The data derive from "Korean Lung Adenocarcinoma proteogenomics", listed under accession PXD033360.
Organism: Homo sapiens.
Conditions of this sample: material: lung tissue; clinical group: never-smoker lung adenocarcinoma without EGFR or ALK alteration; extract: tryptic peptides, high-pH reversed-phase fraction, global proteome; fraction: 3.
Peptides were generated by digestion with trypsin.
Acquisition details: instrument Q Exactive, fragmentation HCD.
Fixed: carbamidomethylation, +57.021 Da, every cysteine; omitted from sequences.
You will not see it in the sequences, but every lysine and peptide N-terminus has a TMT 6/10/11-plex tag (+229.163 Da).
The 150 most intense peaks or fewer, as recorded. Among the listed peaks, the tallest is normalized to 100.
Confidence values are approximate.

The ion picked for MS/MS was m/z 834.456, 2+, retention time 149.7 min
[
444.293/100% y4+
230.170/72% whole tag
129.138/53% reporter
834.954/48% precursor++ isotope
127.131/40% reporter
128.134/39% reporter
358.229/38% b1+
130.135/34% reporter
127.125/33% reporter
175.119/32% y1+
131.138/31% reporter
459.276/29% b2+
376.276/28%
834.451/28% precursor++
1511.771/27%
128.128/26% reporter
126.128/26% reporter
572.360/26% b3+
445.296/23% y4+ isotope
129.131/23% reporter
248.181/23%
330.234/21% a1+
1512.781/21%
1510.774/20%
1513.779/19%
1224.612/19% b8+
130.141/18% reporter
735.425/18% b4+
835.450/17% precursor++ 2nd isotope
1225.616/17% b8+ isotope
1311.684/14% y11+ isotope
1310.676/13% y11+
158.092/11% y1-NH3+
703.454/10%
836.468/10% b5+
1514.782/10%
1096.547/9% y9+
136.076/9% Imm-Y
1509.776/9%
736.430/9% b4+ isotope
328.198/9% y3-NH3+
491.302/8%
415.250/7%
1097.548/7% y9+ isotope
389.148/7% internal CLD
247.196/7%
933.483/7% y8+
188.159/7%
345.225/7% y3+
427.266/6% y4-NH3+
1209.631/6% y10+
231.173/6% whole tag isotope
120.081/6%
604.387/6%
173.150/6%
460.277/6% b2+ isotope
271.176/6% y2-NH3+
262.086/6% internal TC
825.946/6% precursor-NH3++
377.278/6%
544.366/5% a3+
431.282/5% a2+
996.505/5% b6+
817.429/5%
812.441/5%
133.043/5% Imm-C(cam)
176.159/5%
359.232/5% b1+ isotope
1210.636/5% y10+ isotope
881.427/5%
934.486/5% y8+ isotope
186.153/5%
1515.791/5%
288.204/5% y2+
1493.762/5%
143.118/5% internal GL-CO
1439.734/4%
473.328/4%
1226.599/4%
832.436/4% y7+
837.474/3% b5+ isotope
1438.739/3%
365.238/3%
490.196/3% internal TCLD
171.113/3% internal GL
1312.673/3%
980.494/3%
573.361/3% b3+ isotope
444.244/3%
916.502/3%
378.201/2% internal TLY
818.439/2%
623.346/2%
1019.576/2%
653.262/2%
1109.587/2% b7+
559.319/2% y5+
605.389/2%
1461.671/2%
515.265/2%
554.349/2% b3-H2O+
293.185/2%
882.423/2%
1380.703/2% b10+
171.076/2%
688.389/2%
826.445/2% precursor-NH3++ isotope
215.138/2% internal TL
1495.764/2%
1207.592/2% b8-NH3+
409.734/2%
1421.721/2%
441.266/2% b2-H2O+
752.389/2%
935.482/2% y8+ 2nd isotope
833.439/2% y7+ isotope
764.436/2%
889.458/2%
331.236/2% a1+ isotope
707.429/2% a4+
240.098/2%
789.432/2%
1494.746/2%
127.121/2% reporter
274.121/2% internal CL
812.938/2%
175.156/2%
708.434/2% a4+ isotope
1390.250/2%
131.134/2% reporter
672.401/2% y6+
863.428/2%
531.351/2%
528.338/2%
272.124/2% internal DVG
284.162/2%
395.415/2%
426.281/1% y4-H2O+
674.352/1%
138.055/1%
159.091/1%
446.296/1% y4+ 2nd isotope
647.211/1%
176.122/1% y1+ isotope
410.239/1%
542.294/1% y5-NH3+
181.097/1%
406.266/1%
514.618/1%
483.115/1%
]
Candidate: QTLYTCLDVGLR (prob. 0.99)
Molecular formula: C70[13C]4H123N18[15N]O22S
Intensity explained: 75%
Source protein: Valine--tRNA ligase (VARS1, P26640)
Position in protein: 1047-1058
Taxon: Homo sapiens
Measured neutral mass: 1666.897 Da